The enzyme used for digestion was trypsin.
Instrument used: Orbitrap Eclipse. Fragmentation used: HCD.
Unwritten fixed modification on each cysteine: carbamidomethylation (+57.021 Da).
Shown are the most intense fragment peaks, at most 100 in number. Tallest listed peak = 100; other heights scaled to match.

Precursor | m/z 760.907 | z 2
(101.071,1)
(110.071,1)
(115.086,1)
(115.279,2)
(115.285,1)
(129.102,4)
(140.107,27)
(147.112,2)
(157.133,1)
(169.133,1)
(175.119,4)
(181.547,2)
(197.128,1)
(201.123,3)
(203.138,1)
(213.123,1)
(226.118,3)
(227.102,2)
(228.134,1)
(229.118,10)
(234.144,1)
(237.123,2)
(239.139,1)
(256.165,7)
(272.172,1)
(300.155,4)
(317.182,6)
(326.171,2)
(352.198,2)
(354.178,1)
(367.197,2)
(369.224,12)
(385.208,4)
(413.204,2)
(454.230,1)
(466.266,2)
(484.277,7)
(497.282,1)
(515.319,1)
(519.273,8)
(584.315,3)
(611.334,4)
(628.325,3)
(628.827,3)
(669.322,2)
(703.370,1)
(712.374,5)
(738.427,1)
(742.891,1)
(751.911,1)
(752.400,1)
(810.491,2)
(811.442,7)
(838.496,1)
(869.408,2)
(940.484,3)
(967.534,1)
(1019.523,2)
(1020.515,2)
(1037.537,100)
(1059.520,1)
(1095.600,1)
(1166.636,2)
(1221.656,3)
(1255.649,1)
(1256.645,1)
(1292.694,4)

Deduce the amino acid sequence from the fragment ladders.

Precursor at m/z 760.907 and 2+, hence neutral mass 1519.799 Da.

y series (read from the C-terminus; start 19.018, water plus a proton):
y1 175.119: +156.101 = R
y2 272.172: +97.053 = P
y3 369.224: +97.052 = P
y4 497.282: +128.058 = Q
y5 584.315: +87.033 = S
y6 712.374: +128.059 = Q
y7 811.442: +99.068 = V
y8 940.484: +129.042 = E
y9 1037.537: +97.053 = P
y(n) 1221.656: +184.119 = possibly A + L/I (order not shown)
y(n) 1292.694: +71.038 = A
Last y ion to whole peptide (MH+): 228.11 = possibly D + L/I, or E + V, or M + P (order not shown)

b series from the N-terminal end, starting value H+ (1.007):
b2 229.118: +228.111 = possibly D + L/I, or E + V, or M + P (order not shown)
b3 300.155: +71.037 = A
b(n) 484.277: +184.122 = possibly A + L/I (order not shown)

Sequence with mass gaps: <gap 228.111>A<gap 184.122>PEVQSQPPR.

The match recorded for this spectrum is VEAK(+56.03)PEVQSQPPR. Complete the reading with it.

The gap of 228.111 is VE, calculated 228.111.
The gap of 184.122 is K(+56.03), calculated 184.121.
Its calculated mass is 1519.799 Da, and the precursor gives 1519.799.

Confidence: strong, 90%
Marked peaks:
101.071,imm(Q)
175.119,y1
201.123,a2
226.118,internal QP
227.102,internal PE
228.134,internal VQ
229.118,b2
256.165,internal AK(+56.03)
272.172,y2
300.155,b3
326.171,internal PEV
352.198,y3-NH3
367.197,internal EAK(+56.03)-H2O
369.224,y3
385.208,internal EAK(+56.03)
454.230,internal PEVQ
466.266,b4-H2O
484.277,b4
497.282,y4
519.273,y9++
584.315,y5
611.334,y10++
669.322,internal PEVQSQ
712.374,y6
752.400,precursor-NH3++
811.442,y7
940.484,y8
1019.523,y9-H2O
1020.515,y9-NH3
1037.537,y9
1221.656,y10
1292.694,y11